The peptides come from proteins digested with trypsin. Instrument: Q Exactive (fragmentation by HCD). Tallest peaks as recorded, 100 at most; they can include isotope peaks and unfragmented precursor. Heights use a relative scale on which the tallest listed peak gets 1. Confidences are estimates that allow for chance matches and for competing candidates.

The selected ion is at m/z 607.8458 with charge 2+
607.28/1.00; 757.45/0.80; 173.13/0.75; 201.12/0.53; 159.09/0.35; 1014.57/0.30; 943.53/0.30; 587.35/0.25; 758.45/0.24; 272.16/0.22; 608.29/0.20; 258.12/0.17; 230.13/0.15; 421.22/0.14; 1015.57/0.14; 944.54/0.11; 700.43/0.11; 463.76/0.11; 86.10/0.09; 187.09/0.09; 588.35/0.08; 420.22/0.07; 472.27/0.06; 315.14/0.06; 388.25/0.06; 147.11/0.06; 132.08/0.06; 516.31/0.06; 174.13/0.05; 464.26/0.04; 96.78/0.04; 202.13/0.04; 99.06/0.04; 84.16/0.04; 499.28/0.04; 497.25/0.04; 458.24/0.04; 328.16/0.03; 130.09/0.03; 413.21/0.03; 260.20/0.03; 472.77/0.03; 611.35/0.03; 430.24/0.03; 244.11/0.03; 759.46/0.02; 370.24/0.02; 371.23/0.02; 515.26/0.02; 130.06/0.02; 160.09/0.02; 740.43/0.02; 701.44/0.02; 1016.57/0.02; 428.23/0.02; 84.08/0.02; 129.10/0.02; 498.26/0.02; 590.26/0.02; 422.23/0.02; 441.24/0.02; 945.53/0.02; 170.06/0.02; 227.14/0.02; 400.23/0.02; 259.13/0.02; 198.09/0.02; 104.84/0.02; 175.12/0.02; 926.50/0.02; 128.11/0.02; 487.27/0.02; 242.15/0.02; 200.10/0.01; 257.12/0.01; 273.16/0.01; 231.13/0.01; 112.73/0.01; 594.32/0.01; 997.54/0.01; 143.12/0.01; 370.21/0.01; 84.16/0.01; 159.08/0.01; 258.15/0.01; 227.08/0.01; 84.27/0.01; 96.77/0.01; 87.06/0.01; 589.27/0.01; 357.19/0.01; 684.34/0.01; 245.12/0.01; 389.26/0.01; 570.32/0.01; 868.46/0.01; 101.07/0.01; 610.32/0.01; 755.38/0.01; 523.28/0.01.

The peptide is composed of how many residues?
11 residues.

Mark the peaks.
147.11 y1; 260.20 y2; 388.25 y3; 516.31 y4; 587.35 y5; 700.43 y6; 757.45 y7; 943.53 y8; 472.27 y8²⁺; 1014.57 y9; 201.12 b2; 272.16 b3; 458.24 b4; 515.26 b5; 129.10 y1-H2O; 130.09 y1-NH3; 370.24 y3-H2O; 371.23 y3-NH3; 499.28 y4-NH3; 570.32 y5-NH3; 740.43 y7-NH3; 926.50 y8-NH3; 463.76 y8-NH3²⁺; 997.54 y9-NH3; 497.25 b5-H2O; 173.13 a2; 430.24 a4; 487.27 a5; 200.10 internal AQ; 230.13 internal AW-CO; 242.15 internal QL; 244.11 internal WG; 257.12 internal QQ; 258.12 internal AW; 315.14 internal AWG; 328.16 internal AQQ; 357.19 internal WGI; 370.21 internal QQL; 428.23 internal IAWG; 441.24 internal IAQQ; 84.08 Imm-K-NH3; 86.10 Imm-L/I; 101.07 Imm-Q; 159.09 Imm-W; 160.09 Imm-W+i; 174.13 a2+i; 202.13 b2+i; 231.13 internal AW-CO+i; 259.13 internal AW+i; 273.16 b3+i; 389.26 y3+i; 464.26 y8-NH3²⁺+i; 472.77 y8²⁺+i; 588.35 y5+i; 701.44 y6+i; 758.45 y7+i; 759.46 y7+2i; 944.54 y8+i; 1015.57 y9+i; 1016.57 y9+2i

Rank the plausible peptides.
{"SIAWGIAQQLK": "high"}

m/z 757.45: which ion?
Peak at m/z 757.45, assigned y7: the last 7 residues (GIAQQLK), charge 1+.